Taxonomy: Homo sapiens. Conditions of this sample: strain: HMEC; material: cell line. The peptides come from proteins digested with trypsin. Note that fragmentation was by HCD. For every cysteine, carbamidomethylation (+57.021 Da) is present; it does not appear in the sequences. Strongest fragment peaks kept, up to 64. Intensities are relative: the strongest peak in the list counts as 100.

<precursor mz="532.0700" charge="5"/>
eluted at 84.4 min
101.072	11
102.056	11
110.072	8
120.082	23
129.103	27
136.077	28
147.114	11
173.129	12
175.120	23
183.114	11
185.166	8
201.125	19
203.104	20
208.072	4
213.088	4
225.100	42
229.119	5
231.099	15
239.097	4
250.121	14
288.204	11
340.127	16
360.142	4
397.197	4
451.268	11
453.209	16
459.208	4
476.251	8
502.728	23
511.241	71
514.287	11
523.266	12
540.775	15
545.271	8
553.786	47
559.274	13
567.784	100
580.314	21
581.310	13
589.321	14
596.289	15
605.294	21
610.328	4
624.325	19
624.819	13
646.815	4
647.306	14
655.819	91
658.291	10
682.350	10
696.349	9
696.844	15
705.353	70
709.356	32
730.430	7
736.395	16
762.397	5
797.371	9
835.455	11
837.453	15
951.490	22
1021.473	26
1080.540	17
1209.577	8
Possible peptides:
  SHDLKPN(+0.98)GGNILVTEENKEEYIR [probable]
Modified residues: deamidation on N7; Chemical formula: C114H182N32O41; Calculated monoisotopic mass: 2655.3140 Da; Error: -0.2 ppm; Bond coverage: 18 of 22
Assignments: 102.056 = E immonium, 110.072 = H immonium, 136.077 = Y immonium, 173.129 = int VT-CO, 175.120 = y1, 183.114 = int VT-H2O, 201.125 = int VT, 203.104 = int TE-CO, 213.088 = int PN(+0.98), 225.100 = b2, 229.119 = int DL, 231.099 = int TE, 288.204 = y2, 340.127 = b3, 360.142 = int TEE, 397.197 = b7²⁺, 451.268 = y3, 453.209 = b4, 459.208 = int VTEE, 476.251 = y7²⁺, 502.728 = b10-NH3²⁺, 511.241 = b10²⁺, 540.775 = y8²⁺, 559.274 = b11-NH3²⁺, 567.784 = b11²⁺, 580.314 = y4, 581.310 = b5, 596.289 = y9-H2O²⁺, 605.294 = y9²⁺, 624.325 = b12²⁺, 646.815 = y10-H2O²⁺, 647.306 = y10-NH3²⁺, 655.819 = y10²⁺, 696.349 = y11-H2O²⁺, 696.844 = y11-NH3²⁺, 705.353 = y11²⁺, 709.356 = y5, 837.453 = y6, 951.490 = y7, 1021.473 = b10, 1080.540 = y8, 1209.577 = y9